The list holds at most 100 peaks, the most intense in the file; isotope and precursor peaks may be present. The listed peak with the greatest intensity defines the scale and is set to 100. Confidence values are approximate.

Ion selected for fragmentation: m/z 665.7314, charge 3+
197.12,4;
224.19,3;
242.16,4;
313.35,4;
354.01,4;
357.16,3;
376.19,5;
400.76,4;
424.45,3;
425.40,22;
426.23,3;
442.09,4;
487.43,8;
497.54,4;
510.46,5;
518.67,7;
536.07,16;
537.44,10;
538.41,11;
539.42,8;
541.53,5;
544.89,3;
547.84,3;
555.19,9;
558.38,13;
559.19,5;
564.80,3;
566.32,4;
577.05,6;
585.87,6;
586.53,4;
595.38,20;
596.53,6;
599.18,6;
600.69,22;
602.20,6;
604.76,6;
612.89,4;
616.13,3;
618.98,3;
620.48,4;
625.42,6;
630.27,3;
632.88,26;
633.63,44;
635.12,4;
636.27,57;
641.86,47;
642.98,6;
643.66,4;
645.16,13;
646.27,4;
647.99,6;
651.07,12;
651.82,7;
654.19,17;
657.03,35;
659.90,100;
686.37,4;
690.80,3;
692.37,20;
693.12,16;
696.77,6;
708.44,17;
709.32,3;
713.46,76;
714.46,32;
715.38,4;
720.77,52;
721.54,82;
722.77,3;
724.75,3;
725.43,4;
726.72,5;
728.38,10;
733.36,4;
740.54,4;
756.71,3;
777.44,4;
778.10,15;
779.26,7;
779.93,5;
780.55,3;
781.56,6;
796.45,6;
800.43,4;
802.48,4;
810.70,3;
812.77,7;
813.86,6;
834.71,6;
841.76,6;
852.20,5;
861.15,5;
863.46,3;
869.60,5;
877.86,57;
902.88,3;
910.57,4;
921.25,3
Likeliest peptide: QLEALGLAEK(+229.16)PQLVTR [confident]
Mods: a TMT 6/10/11-plex tag on K10
Chemical formula: C86[13C]4H156N23[15N]O26
Precursor mass error: -0.2 ppm
Intensity explained: 50%
Bonds covered: 7 of 15
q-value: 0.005
Order not shown by the fragments: Q1-L2, E3-L5, P11-R16
Interpreted peaks:
mz,ion
242.16,b2
536.07,y7²⁺
537.44,b5-H2O
538.41,b5-NH3
555.19,b5
595.38,b6-NH3
596.53,b6-NH3 iso1
600.69,y8²⁺
632.88,b10-H2O²⁺
636.27,y9²⁺
641.86,b10²⁺
659.90,p-H2O³⁺
692.37,y10²⁺
708.44,b7-NH3
709.32,b7-NH3 iso1
713.46,y6
714.46,y6 iso1
720.77,y11²⁺
725.43,b7
796.45,b8
877.86,y14²⁺

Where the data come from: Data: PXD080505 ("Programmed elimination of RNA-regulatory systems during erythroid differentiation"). Species in the dataset: Homo sapiens and Mus musculus. Experimental condition: material: sorted blood reticulocytes; method: TMT multiplexed, SPS-MS3 with FAIMS; fraction: BPRP fraction 06. Protein digestion was performed with trypsin. Fragmentation = CID. Fragments were measured at unit resolution, so match them within 0.5 m/z.